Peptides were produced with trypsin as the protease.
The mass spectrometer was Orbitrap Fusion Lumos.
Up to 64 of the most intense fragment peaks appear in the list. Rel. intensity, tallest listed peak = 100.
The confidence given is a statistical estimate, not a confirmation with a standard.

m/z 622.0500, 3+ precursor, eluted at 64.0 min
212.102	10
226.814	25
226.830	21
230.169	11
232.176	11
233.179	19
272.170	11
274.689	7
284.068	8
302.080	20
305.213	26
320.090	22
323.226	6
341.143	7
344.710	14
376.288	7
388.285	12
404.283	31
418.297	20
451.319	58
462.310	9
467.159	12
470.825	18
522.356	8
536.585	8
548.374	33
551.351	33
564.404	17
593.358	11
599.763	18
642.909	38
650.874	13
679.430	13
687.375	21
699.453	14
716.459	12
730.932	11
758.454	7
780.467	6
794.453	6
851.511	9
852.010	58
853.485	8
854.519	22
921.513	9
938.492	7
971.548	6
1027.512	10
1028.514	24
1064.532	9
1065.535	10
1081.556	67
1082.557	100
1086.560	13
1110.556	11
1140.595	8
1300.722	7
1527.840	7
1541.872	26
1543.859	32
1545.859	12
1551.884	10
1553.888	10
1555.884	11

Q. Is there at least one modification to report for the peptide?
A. Yes. The peptide carries the following: a TMTpro tag on the N-terminus, a TMTpro tag on K3 and a TMTpro tag on K8.

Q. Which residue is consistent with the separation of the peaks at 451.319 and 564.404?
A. Delta = 113.085; match: leucine or isoleucine (L/I) (residue mass 113.084).

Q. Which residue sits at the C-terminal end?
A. Lysine, written K.

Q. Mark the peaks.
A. y1 +K[+304.2071] at 451.319; y2 +L at 564.404; y3 +D at 679.430; y4 +D at 794.453; y7^2 +SK[+304.2071]F at 730.932; b1 +[+304.2071]-V at 404.283; b3^2 +SK[+304.2071] at 462.310; b5^2 +FD at 593.358; b6 +D at 1300.722; b6^2 at 650.874; a1 at 376.288; whole tag at 305.213

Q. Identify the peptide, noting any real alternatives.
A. [+304.2071]-VSK[+304.2071]FDDLK[+304.2071]
Confidence: very strong

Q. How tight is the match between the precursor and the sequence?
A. Error in ppm: -0.3 (calculated m/z 622.0502).

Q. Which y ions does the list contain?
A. y1, y2, y3, y4 and y7.